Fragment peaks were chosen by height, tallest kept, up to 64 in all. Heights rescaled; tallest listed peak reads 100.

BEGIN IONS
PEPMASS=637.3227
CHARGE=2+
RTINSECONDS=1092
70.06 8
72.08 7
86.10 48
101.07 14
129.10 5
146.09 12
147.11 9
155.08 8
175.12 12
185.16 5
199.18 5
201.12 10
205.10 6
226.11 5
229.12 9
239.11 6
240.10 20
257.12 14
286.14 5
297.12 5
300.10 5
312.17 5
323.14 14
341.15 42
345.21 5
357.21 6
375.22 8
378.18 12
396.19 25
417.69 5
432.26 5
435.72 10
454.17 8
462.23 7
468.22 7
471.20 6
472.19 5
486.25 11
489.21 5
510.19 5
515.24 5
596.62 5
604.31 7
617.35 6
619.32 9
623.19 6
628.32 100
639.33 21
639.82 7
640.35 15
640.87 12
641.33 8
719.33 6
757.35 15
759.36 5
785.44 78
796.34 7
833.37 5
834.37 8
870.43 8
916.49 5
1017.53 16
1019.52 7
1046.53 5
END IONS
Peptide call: QQTMPALEEVK (99%)
Monoisotopic mass: 1272.6384 Da
Precursor error: -5.9 ppm
Cleavages seen: 6 of 10
Protein: peptidylprolyl isomerase (MEALZ_1838, G4T1U2)
Protein positions: 235-245
Residues the ladder does not order: P5-A6, L7-E8, E9-V10
Ions assigned:
70.06,P immonium
72.08,V immonium
86.10,L/I immonium
101.07,a1
129.10,y1-H2O
147.11,y1
201.12,internal EV-CO
229.12,internal EV
239.11,b2-H2O
240.10,b2-NH3
257.12,b2
341.15,b3-NH3
357.21,y3-H2O
375.22,y3
471.20,b4-H2O
472.19,b4-NH3
489.21,b4
617.35,y5
628.32,precursor-H2O(2+)
639.33,internal PALEEV
785.44,y7
916.49,y8
1017.53,y9

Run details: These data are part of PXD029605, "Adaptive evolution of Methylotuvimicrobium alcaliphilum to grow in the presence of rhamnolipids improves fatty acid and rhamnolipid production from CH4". The sample derives from Methylotuvimicrobium alcaliphilum 20Z. The digesting enzyme was trypsin. The mass spectrometer used for acquisition was 6550 iFunnel Q-TOF LC/MS.